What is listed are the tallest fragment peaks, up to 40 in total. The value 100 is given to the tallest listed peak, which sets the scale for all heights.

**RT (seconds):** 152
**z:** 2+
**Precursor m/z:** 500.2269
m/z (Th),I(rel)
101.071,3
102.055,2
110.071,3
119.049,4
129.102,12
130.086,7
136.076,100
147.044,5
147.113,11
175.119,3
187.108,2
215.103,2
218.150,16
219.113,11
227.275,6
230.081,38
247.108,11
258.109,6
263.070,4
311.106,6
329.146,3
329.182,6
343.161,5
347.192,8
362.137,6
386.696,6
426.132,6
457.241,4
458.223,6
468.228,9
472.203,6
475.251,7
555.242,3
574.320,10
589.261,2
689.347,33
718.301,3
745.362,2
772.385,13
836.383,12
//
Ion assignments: 147.11 y1, 218.15 y2, 347.19 y3, 475.25 y4, 574.32 y5, 689.35 y6, 836.38 y7, 311.11 b2, 426.13 b3, 129.10 y1-H2O, 130.09 y1-NH3, 329.18 y3-H2O, 457.24 y4-H2O, 458.22 y4-NH3, 772.39 y7-CH4SO, 247.11 b2-CH4SO, 362.14 b3-CH4SO, 589.26 b5-CH4SO, 718.30 b6-CH4SO, 468.23 parent-CH4SO 2+, 187.11 internal DV-CO, 215.10 internal DV, 258.11 internal QE, 263.07 internal M[+15.9949]D, 329.15 internal QEA, 343.16 internal DVQ, 472.20 internal DVQE, 101.07 Imm-Q, 102.06 Imm-E, 136.08 Imm-Y
Sequence: YM[+15.9949]DVQEAK
Conf.: 99%
Close rivals: none
Formula: C42H66N10O16S
Cleavages seen: 7 of 7
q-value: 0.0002
Precursor neutral mass: 998.439 Da
Cleavage: one end was not made by the enzyme

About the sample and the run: Protease used: trypsin. Fragment ions were generated by HCD.